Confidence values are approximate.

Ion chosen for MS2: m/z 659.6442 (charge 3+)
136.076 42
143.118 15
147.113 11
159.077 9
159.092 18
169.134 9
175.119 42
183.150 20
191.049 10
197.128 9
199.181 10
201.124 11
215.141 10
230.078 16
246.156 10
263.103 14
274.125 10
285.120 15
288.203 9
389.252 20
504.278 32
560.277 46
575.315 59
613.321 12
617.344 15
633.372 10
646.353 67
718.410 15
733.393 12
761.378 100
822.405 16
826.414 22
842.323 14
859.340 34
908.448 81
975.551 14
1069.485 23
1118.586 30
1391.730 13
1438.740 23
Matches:
  DNQEDKEPLFDAADTLR	firm
Chemical formula: C83H129N23O33 | Calculated monoisotopic mass: 1975.9123 Da | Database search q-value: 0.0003 | Protein's organism: Pseudomonas aeruginosa | Neutral mass: 1975.911 Da
Ions assigned:
- y1, 175.119
- int TL-H2O, 197.128
- int TL, 215.141
- b2, 230.078
- int FD, 263.103
- y2, 288.203
- y3, 389.252
- y4, 504.278
- y5, 575.315
- y6, 646.353
- y7, 761.378
- b7-NH3, 842.323
- b7, 859.340
- y8, 908.448
- b9, 1069.485
- y10, 1118.586

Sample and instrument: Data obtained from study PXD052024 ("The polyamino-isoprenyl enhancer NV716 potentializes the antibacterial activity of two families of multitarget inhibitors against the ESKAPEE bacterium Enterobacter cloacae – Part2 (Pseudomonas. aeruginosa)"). Origin (species): Pseudomonas aeruginosa BWHPSA046. Lysate (1 mg/mL) incubated with CyC32yne 200 µM or DMSO overnight; click reaction with desthiobiotin-PEG3-azide; acetone precipitation; streptavidin enrichment; in-gel trypsin digestion; nanoLC-MS/MS on Q Exactive Plus (HCD). Sample details: strain: PAO1; material: total cell lysate; extract: streptavidin enrichment of desthiobiotin-clicked proteins. The protease here was trypsin. Spectra from Q Exactive Plus. Peaks come from MaxQuant's processed lists, in which most multiply charged fragments are given as 1+.